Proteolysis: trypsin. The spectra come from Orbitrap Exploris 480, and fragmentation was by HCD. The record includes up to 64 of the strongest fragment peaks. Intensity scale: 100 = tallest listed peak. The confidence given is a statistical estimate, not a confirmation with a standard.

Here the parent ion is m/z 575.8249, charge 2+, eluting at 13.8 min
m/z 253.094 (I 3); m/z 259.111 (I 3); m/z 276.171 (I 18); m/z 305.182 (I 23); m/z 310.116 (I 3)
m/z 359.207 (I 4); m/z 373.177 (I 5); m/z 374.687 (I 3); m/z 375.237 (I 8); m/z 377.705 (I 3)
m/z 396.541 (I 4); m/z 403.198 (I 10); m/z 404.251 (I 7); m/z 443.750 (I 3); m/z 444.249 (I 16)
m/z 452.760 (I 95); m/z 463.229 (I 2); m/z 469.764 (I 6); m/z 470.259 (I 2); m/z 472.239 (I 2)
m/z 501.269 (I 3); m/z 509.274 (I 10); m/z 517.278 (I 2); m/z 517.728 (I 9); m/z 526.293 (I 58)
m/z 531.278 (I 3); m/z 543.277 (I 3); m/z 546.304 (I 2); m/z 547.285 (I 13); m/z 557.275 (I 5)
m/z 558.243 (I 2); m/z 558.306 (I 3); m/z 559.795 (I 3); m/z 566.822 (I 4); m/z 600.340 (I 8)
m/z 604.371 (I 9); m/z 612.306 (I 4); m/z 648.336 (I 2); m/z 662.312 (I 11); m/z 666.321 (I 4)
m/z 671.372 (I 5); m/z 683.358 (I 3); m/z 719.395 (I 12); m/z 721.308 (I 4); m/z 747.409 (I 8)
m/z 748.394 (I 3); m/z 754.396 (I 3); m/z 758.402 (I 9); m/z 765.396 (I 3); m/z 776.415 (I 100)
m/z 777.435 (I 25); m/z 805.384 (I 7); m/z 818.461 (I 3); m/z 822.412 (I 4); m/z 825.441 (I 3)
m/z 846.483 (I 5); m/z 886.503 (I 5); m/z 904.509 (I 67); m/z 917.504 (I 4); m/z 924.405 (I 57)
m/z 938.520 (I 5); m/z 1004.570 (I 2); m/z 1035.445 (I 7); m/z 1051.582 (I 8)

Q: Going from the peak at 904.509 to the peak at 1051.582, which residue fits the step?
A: Spacing 147.073 -> phenylalanine (F), residue mass 147.068.

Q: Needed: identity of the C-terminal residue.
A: Lysine (K)

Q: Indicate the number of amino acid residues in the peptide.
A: 11 residues.

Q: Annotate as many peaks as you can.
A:
mz,ion
305.182,y3 +ASK
404.251,y4 +V
604.371,y6 +SL
719.395,y7 +D
776.415,y8 +G
904.509,y9 +K
452.760,y9 2+
1051.582,y10 +F
526.293,y10 2+
375.237,b3 +VFK
547.285,b5 +GD
747.409,b7 +SL
846.483,b8 +V
917.504,b9 +A
758.402,y8-H2O
886.503,y9-H2O
443.750,y9-H2O 2+
444.249,y9-NH3 2+
566.822,precursor-H2O 2+
276.171,internal FK

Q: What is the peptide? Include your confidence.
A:
1. VFKGDSLVASK - 99%

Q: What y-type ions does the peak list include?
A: y3, y4, y6, y7, y8, y9 and y10.